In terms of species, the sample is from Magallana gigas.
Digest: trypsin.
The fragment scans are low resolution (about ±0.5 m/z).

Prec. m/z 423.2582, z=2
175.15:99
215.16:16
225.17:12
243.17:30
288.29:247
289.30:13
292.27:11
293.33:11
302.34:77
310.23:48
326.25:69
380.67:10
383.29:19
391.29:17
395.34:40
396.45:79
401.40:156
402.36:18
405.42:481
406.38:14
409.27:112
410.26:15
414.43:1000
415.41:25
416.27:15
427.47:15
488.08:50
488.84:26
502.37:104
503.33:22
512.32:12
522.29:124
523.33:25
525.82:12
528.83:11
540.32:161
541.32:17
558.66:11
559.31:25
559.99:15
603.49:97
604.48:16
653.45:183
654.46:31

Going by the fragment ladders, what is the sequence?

The 2+ precursor at m/z 423.2582 corresponds to a neutral mass of 844.502 Da.

y ladder as read from the C-terminus, with water plus a proton (19.018) as the base:
y1 175.15: +156.13 = R
y2 288.29: +113.14 = L/I
y3 401.40: +113.11 = L/I
y4 502.37: +100.97 = T
y5 603.49: +101.12 = T
Difference between MH+ and the last y ion: 242.02 = a gap consistent with E + L/I, or K/Q + N

What the steps support is <242.02>TTLLR; they leave the rest open. L is written for L/I.

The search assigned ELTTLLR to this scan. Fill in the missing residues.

EL accounts for the 242.02 gap (calc. 242.127).
Whole peptide: calculated 844.502 Da, measured 844.502.

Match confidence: 0.99
What each peak is: y1 175.15 | b2 243.17 | y2 288.29 | y5^2+ 302.34 | b3-H2O 326.25 | y3 401.40 | y3 M+1 402.36 | parent-H2O^2+ 414.43 | y4 502.37 | y4 M+1 503.33 | b5-H2O 540.32 | b5-H2O M+1 541.32 | y5 603.49 | y5 M+1 604.48 | b6-H2O 653.45